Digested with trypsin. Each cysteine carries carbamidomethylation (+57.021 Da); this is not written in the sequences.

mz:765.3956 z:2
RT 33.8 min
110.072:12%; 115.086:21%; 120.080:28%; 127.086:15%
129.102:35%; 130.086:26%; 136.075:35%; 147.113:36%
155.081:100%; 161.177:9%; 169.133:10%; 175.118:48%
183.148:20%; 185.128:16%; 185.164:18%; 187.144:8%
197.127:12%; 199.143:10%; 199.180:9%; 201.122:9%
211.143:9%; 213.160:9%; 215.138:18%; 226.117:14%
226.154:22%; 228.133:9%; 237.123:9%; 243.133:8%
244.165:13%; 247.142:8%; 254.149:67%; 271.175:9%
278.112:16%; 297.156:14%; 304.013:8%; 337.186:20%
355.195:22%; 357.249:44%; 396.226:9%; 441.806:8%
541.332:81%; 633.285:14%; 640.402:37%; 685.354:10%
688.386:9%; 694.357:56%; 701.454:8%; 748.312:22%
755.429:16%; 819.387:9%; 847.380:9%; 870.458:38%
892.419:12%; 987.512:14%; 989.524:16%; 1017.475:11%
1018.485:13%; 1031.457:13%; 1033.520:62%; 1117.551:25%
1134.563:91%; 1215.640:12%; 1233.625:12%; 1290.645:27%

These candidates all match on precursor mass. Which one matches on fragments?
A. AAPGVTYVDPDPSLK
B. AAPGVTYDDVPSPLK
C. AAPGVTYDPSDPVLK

B
How many b and y ions does each candidate match? 9 for A, 13 for B and 10 for C.

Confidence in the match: secure, 99%
Explained peaks:
- a2, 115.086
- PG-CO internal, 127.086
- y1-H2O, 129.102
- y1-NH3, 130.086
- Y immonium, 136.075
- y1, 147.113
- PG internal, 155.081
- VP-CO internal, 169.133
- PL-CO internal, 183.148
- VP internal, 197.127
- VT internal, 201.122
- PL internal, 211.143
- APG internal, 226.117
- PGV internal, 254.149
- b4, 297.156
- PGVT internal, 355.195
- y3, 357.249
- b5, 396.226
- y5, 541.332
- PGVTYD internal, 633.285
- y6, 640.402
- y13-H2O^2, 685.354
- y13^2, 694.357
- y7, 755.429
- y8, 870.458
- y9, 1033.520
- y10, 1134.563
- y11, 1233.625
- y12, 1290.645